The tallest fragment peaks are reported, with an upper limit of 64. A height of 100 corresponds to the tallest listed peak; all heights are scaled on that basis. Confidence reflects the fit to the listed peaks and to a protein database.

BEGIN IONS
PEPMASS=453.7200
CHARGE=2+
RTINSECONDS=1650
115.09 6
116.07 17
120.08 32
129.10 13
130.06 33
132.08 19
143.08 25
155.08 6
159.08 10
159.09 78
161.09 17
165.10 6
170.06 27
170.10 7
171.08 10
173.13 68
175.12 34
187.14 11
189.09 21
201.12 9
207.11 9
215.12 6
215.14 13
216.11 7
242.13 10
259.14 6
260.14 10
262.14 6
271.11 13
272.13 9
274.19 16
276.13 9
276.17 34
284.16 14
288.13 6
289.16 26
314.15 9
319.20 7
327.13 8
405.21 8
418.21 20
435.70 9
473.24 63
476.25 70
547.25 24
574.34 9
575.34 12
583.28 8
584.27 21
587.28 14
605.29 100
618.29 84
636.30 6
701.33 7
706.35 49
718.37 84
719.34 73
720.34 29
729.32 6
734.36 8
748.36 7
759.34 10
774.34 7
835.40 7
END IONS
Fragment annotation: 120.08 imm(F), 129.10 y1-H2O, 159.08 b2, 262.14 y2, 288.13 b3-H2O, 418.21 y7++, 473.24 y4, 583.28 y5-H2O, 584.27 y5-NH3, 748.36 y6, 835.40 y7
Best match: ASFQPNDK [very likely]
Mods: none | Molecular formula: C39H59N11O14 | Theoretical neutral mass: 905.4243 Da | Precursor mass error: +1.3 ppm | Cleavages seen: 4 of 7 | Source protein: Putative fatty-acid--CoA ligase fadD25 (fadD25, P9WQ45) | Organism: Mycobacterium tuberculosis | Neutral mass: 905.425 Da | Order taken from the database: F3-Q4, P5-N6, D7-K8

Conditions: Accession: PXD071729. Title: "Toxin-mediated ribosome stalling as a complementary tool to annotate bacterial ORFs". Sample organism: Mycobacterium tuberculosis H37Rv. Proteins were subjected to digestion with trypsin. Source instrument: Orbitrap Eclipse.